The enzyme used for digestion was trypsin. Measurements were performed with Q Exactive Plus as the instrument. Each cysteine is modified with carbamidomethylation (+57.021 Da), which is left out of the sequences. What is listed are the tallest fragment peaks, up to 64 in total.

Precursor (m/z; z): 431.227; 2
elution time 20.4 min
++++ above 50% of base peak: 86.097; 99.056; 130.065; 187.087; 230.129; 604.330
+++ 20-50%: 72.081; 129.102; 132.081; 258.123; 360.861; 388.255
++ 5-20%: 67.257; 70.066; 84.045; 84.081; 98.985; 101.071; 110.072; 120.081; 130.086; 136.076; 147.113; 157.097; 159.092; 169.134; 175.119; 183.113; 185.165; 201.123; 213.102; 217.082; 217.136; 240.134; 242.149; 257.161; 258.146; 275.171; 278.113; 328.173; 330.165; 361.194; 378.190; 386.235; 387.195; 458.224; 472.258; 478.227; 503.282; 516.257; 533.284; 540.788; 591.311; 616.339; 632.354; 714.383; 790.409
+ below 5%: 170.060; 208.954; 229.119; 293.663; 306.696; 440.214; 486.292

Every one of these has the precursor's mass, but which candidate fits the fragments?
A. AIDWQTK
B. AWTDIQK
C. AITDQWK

Choice B, AWTDIQK. Matched ions (b and y): 2 for A, 7 for B and 2 for C.

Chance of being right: 0.99
Peak annotations: imm Q-17 (84.045); imm K-17 (84.081); imm L/I (86.097); imm Q (101.071); y1-18 (129.102); y1-17 (130.086); y1 (147.113); imm W (159.092); a2 (230.129); y2-18 (257.161); b2 (258.123); y2-17 (258.146); y2 (275.171); y5-18^2 (293.663); internal TDI (330.165); y6-17^2 (387.195); y3 (388.255); internal TDIQ (458.224); y4 (503.282); y5 (604.330); y6 (790.409)